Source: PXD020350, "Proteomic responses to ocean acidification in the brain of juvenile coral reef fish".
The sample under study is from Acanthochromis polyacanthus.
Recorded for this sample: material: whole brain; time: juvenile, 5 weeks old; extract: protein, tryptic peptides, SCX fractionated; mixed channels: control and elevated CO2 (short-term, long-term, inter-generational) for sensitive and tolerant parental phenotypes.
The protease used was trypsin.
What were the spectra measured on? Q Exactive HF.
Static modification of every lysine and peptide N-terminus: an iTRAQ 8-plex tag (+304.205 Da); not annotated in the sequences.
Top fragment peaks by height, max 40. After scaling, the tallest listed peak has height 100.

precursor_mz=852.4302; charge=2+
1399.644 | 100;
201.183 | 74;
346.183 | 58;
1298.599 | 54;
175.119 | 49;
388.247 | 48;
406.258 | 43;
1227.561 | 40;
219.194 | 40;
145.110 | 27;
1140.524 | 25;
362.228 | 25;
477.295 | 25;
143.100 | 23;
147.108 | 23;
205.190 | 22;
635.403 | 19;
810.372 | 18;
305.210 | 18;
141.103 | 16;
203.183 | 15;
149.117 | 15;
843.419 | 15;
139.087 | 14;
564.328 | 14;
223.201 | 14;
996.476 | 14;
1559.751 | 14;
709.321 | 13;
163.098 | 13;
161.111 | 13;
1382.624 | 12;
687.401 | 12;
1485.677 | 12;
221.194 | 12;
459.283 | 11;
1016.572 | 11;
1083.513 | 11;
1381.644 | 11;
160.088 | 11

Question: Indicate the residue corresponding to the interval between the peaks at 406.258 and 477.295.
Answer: A difference of 71.037 is observed; it matches alanine (A), residue mass 71.037.

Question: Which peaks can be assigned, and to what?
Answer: 175.119 is y1 +R; 346.183 is y3 +GN; 709.321 is y6 +SFE; 810.372 is y7 +T; 996.476 is y9 +SV; 1083.513 is y10 +S; 1140.524 is y11 +G; 1227.561 is y12 +S; 1298.599 is y13 +A; 406.258 is b1 +T; 477.295 is b2 +A; 564.328 is b3 +S; 459.283 is b2-H2O; 843.419 is precursor-H2O²⁺; 305.210 is cleaved tag

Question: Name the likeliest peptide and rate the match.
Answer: TASGSSVTSFEGNR
Estimated confidence: near certain, 99%

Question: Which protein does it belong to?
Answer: N-myc downstream regulated 1a (A0A3Q1EKX5), residues 326 to 339 (other genes whose proteins hold it: 2).

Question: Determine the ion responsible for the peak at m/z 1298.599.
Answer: Ion: y13. m/z: 1298.599. Corresponds to the last 13 residues (ASGSSVTSFEGNR), charge 1+.

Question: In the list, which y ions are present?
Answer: y1, y3, y6, y7, y9, y10, y11, y12 and y13.

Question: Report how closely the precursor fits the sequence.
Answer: The computed m/z is 852.4287; the error is therefore +1.7 ppm.